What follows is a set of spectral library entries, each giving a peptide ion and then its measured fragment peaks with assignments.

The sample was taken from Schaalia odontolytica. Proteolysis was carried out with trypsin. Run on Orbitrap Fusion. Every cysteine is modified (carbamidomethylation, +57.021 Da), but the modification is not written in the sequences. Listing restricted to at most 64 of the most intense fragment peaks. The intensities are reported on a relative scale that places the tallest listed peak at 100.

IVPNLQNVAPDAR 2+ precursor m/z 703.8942
[
129.1022, int 3.4;
159.1130, int 1.9;
173.1283, int 5.2;
175.1186, int 2.7 = y1;
185.1282, int 2.0;
185.1646, int 6.5 = a2;
187.1074, int 2.4;
201.1231, int 5.5;
203.1387, int 6.2;
212.1028, int 10.3 = internal PN;
213.1596, int 2.8 = b2;
246.1556, int 17.3 = y2;
270.1447, int 4.4;
279.1333, int 9.8;
284.1239, int 1.6 = internal APD;
288.1552, int 1.9;
325.1859, int 6.4 = internal PNL;
369.2145, int 2.8;
453.2447, int 5.0 = internal PNLQ;
457.2275, int 2.2;
458.2355, int 11.3 = y4;
518.2949, int 3.3;
529.2723, int 20.9 = y5;
534.2550, int 1.6;
535.2590, int 2.5;
550.2610, int 4.1;
567.2937, int 2.7;
569.2549, int 3.0;
628.3413, int 10.3 = y6;
649.3312, int 4.0;
666.3534, int 5.7 = internal PNLQNV;
697.3496, int 6.3;
718.4102, int 2.3;
720.3696, int 3.8;
737.3928, int 3.6;
742.3827, int 23.3 = y7;
761.3801, int 1.8;
768.3876, int 22.9;
775.4327, int 9.1;
810.4109, int 1.9;
839.4603, int 3.5;
849.4383, int 1.8;
853.4172, int 4.5 = y8-NH3;
867.4554, int 23.1;
870.4431, int 23.5 = y8;
872.4637, int 1.8;
890.4561, int 12.7;
938.4936, int 59.3;
949.4768, int 6.5;
964.4482, int 1.9;
983.5278, int 18.8 = y9;
1001.4890, int 3.9;
1019.4990, int 26.4;
1079.4690, int 4.5;
1097.5688, int 8.3 = y10;
1108.5360, int 5.8;
1118.5745, int 5.1;
1167.6213, int 3.7;
1177.5990, int 8.9 = y11-NH3;
1178.5457, int 1.7;
1194.6208, int 100.0 = y11;
1205.5996, int 14.3;
1293.6886, int 2.1 = y12;
1554.7635, int 2.0
]
Assignment confidence: high

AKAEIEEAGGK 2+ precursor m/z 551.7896
[
120.0806, int 3.5;
129.1022, int 27.6 = y1-H2O;
143.0813, int 6.4;
159.0761, int 10.7;
167.0899, int 6.7;
175.1189, int 4.4;
200.1028, int 12.2;
200.1392, int 7.1 = b2;
200.1838, int 12.3;
217.1364, int 8.8;
228.1347, int 3.1;
228.1785, int 11.4;
229.1549, int 3.8;
254.1475, int 3.4 = b3-NH3;
261.1553, int 4.8 = y3;
267.1333, int 6.4;
271.1760, int 13.4 = b3;
285.1990, int 5.4;
306.1444, int 11.9;
324.1553, int 5.8;
331.1644, int 14.6;
332.1922, int 3.8 = y4;
335.1488, int 9.7;
357.1770, int 3.1;
358.2075, int 4.2;
367.2333, int 3.2;
385.2434, int 6.1;
386.2471, int 14.3;
397.3527, int 21.2;
419.2301, int 2.9;
420.2318, int 8.3;
434.2172, int 17.7;
448.2258, int 7.0;
453.3427, int 15.7;
461.2348, int 3.0 = y5;
515.3062, int 3.9;
533.3158, int 32.9;
535.2655, int 7.6;
543.3054, int 3.3;
547.3015, int 20.8;
567.3862, int 6.5;
590.2775, int 6.1 = y6;
613.2872, int 19.8;
631.3033, int 5.5;
649.3046, int 10.2;
658.3342, int 5.6;
675.3605, int 37.3;
681.4470, int 5.3;
703.3619, int 10.8 = y7;
715.4977, int 4.9;
735.4636, int 8.0;
786.3951, int 6.7;
787.3868, int 9.0;
804.4024, int 100.0;
832.4034, int 14.6 = y8;
859.4139, int 17.6;
874.4485, int 4.0;
903.4413, int 58.4 = y9;
903.4695, int 8.5;
960.4918, int 41.6;
1031.5229, int 18.0;
1041.5195, int 5.0;
1083.5693, int 4.8;
1102.5725, int 22.1 = precursor
]
Assignment confidence: high

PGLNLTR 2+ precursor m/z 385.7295
[
120.0805, int 3.4;
127.0863, int 4.2 = a2;
129.1022, int 3.5;
136.0757, int 3.0;
143.1178, int 1.9;
155.0812, int 14.0 = b2;
157.1082, int 1.7 = y1-H2O;
158.0919, int 3.5 = y1-NH3;
159.0762, int 2.4;
173.1283, int 5.7;
175.1187, int 31.1 = y1;
183.1490, int 5.3;
185.1646, int 1.6;
187.1076, int 3.3;
197.1277, int 1.5;
201.1226, int 3.4;
211.1441, int 3.4;
228.1353, int 2.0;
229.1543, int 45.5;
246.1558, int 7.5;
263.1389, int 1.9;
268.1648, int 1.9 = b3;
271.1757, int 3.1;
276.1651, int 2.9 = y2;
285.1547, int 3.7 = internal GLN;
312.1772, int 4.2;
329.1930, int 1.7;
345.2239, int 2.7;
367.2449, int 3.9;
368.2285, int 5.9;
382.2088, int 1.6 = b4;
389.2499, int 4.9 = y3;
398.2138, int 1.7;
411.2457, int 3.8;
415.2404, int 5.4;
421.2560, int 3.0;
426.2096, int 4.2;
443.2353, int 49.2;
444.2955, int 1.9;
454.2749, int 1.5;
458.2347, int 5.1;
486.2643, int 4.4 = y4-NH3;
497.2833, int 7.5;
503.2929, int 20.5 = y4;
510.3140, int 1.5;
514.2627, int 1.7;
514.3089, int 100.0;
515.3210, int 2.3;
517.2706, int 3.8;
525.2820, int 1.9;
541.3448, int 2.6;
542.3039, int 32.9;
559.3157, int 2.8;
571.3184, int 1.9;
584.3201, int 3.5;
585.3122, int 1.9;
616.3757, int 20.7 = y5;
638.3602, int 1.5;
656.3726, int 6.0 = y6-NH3;
658.3593, int 1.5;
673.3981, int 99.4 = y6;
743.4391, int 1.8;
797.4083, int 4.4;
1139.5555, int 1.7
]
Assignment confidence: high

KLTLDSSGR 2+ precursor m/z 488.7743
[
129.1022, int 23.7;
157.1333, int 1.9;
173.1283, int 8.0;
175.1188, int 1.2 = y1;
185.1287, int 1.2;
187.1440, int 1.3 = internal LT-CO;
197.1647, int 4.6;
201.1234, int 2.0;
215.1385, int 1.1 = internal LT;
224.1754, int 2.3 = b2-H2O;
225.1591, int 2.2 = b2-NH3;
227.1752, int 1.5;
242.1859, int 4.5 = b2;
245.1315, int 1.0;
258.1441, int 1.4;
263.1411, int 2.5;
343.2332, int 1.1 = b3;
406.2038, int 15.9 = y4;
504.2028, int 1.0 = y5-NH3;
520.2883, int 1.3;
521.2298, int 14.7 = y5;
571.3430, int 1.4 = b5;
619.3549, int 5.7;
634.3150, int 19.9 = y6;
691.3354, int 3.5;
717.3522, int 5.9 = y7-H2O;
735.3629, int 100.0 = y7;
745.3409, int 1.3;
775.4449, int 24.4;
787.4094, int 1.1;
804.4249, int 1.2;
830.4351, int 6.0 = y8-H2O;
848.4464, int 57.8 = y8;
858.4314, int 4.9;
894.4763, int 2.6;
941.5060, int 3.8;
958.5176, int 12.9;
976.5409, int 46.1 = precursor
]
Assignment confidence: high